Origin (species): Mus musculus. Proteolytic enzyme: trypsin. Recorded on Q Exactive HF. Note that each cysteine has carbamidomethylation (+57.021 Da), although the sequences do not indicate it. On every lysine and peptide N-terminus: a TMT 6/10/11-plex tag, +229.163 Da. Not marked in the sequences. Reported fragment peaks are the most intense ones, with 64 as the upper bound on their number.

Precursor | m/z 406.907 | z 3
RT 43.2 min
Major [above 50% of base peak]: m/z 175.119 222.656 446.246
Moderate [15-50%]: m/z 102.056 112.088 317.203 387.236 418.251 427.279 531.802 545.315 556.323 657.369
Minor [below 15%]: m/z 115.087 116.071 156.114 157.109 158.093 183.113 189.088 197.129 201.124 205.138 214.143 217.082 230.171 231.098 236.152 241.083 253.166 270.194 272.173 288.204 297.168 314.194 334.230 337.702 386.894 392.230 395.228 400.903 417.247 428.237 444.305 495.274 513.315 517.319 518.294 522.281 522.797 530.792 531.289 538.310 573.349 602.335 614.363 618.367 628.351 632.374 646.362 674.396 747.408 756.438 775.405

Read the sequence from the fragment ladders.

Precursor: m/z 406.907; charge: 3+; neutral mass: 1217.699 Da.

y ions, from the C-terminus, starting at water plus a proton (19.018):
y1 175.119: +156.101 = R
y3 444.305: +269.186 = a gap that could be L/I + R
y4 573.349: +129.044 = E
y5 674.396: +101.047 = T
Remaining mass between the last y ion and MH+: 544.31 = an unassigned stretch

Starting from a proton (1.007), the b series reads from the N-terminus:
b1 317.203: +316.196 = S with the terminal +229.16
b2 446.246: +129.043 = E
b3 545.315: +99.069 = V
b4 646.362: +101.047 = T
b5 775.405: +129.043 = E
Subtract the last b ion from the whole peptide (MH+, less water): 425.29 = an unassigned stretch

Result: SEVTE[gap 269.186]R, incomplete where a mass is shown.

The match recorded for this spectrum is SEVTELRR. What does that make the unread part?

LR weighs 269.185, for the gap of 269.186.
Its calculated mass is 1217.693 Da, and the precursor gives 1217.699.

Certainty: 0.99
Peak assignments:
b(2)	446.246
y(3)(2+)	222.656
y(1)	175.119
b(3)	545.315
y(5)-NH3	657.369
immonium E	102.056
b(1)	317.203
y(3)-NH3	427.279
a(2)	418.251
immonium R-NH3	112.088
y(6)(2+)	387.236
y(4)-NH3	556.323
b(4)	646.362
whole tag	230.171
b(5)	775.405
y(3)-NH3(2+)	214.143
y(2)-NH3	314.194
b(4)-H2O	628.351
a(3)	517.319
y(5)(2+)	337.702
prec-H2O(3+)	400.903
y(1)-NH3	158.093
y(3)	444.305
y(1)-H2O	157.109
y(6)-NH3	756.438
int. TE	231.098
b(7)(2+)	522.797
int. VT	201.124
y(5)	674.396
int. LR	270.194
int. VT-H2O	183.113
b(2)-H2O	428.237
y(4)	573.349
a(4)	618.367
a(5)	747.408